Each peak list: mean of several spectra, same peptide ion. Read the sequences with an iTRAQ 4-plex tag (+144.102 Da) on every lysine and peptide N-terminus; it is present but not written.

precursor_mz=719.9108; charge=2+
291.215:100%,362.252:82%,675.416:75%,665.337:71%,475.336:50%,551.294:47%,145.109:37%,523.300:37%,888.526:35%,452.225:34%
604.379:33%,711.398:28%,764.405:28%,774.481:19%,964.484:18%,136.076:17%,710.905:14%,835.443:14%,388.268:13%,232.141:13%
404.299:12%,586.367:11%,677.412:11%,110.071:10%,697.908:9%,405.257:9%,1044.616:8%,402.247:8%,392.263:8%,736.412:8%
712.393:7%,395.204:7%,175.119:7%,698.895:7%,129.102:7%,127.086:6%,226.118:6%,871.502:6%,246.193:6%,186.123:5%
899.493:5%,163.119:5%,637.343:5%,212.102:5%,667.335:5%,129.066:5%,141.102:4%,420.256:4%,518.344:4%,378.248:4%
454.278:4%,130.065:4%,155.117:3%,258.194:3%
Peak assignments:
291.215: y1 +K
362.252: y2 +A
475.336: y3 +I
604.379: y4 +E
675.416: y5 +A
774.481: y6 +V
888.526: y7 +N
1044.616: y9 +GV
232.141: b1 +S
395.204: b2 +Y
452.225: b3 +G
551.294: b4 +V
665.337: b5 +N
764.405: b6 +V
835.443: b7 +A
964.484: b8 +E
586.367: y4-H2O
871.502: y7-NH3
523.300: a4
637.343: a5
736.412: a6
710.905: precursor-H2O++
711.398: precursor-NH3++
136.076: Imm-Y
145.109: cleaved tag
Top candidate: SYGVNVAEIAK
Conf.: 99%
Modified residues: only the fixed ones; Formula: C59[13C]6H107N15[15N]2O19; Calculated monoisotopic mass: 1437.8071 Da; Matched intensity: 81%; Order not shown by the fragments: none

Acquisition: The sample comes from Plasmodium falciparum. The technique used to fragment the peptides was HCD.